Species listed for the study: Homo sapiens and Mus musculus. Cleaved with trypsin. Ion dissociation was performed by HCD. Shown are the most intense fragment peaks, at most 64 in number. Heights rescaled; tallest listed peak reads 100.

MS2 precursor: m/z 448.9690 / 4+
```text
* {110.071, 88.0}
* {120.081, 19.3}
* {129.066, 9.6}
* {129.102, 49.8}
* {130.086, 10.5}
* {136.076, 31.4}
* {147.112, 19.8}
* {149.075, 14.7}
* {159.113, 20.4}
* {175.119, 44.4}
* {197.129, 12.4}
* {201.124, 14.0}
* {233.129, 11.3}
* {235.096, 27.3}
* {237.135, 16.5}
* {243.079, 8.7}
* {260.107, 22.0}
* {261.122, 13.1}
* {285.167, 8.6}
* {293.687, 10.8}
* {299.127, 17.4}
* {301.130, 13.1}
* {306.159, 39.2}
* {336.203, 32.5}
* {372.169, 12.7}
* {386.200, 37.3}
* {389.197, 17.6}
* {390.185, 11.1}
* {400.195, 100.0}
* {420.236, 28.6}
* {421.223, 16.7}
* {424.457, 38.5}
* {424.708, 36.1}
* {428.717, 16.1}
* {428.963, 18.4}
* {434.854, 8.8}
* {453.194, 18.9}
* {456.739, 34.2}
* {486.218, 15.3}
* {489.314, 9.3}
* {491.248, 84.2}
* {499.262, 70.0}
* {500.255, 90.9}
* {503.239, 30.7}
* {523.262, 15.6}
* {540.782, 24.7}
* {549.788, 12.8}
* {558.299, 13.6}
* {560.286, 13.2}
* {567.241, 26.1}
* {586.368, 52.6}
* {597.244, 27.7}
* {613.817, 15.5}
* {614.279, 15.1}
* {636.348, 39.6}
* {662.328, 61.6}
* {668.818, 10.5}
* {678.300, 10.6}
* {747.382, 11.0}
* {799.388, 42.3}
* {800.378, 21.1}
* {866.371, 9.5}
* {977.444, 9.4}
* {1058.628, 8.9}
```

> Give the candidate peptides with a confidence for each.
NRLDYHISVQNM[Oxidation]MR
Confidence in the match: 0.85
Other candidates: NRLDYHISVQNMM[Oxidation]R (confidence 0.15)

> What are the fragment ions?
175.119 → y1
306.159 → y2
453.194 → y3
567.241 → y4
499.262 → b4
662.328 → b5
799.388 → b6
400.195 → b6++
456.739 → b7++
500.255 → b8++
549.788 → b9++
613.817 → b10++
389.197 → y3-CH4SO
503.239 → y4-CH4SO
491.248 → b8-H2O++
540.782 → b9-H2O++
201.124 → IS internal
301.130 → YH internal
110.071 → Imm-H
136.076 → Imm-Y